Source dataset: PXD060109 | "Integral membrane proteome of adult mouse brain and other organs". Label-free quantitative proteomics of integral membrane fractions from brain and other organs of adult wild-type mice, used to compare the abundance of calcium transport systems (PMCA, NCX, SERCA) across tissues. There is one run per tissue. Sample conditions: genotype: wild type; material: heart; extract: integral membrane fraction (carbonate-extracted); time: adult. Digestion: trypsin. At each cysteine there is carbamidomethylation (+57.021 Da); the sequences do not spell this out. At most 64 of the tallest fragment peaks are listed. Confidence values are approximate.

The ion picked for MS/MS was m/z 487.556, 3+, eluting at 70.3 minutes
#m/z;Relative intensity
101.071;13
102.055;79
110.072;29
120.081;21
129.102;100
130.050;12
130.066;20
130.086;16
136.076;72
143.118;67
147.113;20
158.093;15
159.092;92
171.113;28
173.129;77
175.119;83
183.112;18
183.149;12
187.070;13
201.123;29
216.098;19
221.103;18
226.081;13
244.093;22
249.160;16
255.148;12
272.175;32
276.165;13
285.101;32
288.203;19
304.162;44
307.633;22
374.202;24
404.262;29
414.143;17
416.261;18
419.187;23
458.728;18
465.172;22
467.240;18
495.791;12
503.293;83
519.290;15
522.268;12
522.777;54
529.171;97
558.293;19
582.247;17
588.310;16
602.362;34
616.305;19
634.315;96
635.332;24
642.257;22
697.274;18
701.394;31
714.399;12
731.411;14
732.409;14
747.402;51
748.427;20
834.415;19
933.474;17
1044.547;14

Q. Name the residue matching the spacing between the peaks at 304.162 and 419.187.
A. A difference of 115.025 is observed; it matches aspartate (D), residue mass 115.027.

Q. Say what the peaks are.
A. y1 +R at 175.119, y2 +E at 304.162, y3 +D at 419.187, y4 +Y at 582.247, y5 +D at 697.274, b6 at 635.332, y1-NH3 at 158.093, a2 at 249.160, imm E at 102.055, imm Y at 136.076

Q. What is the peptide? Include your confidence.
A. IYTSIGEDYDER - confident, 99%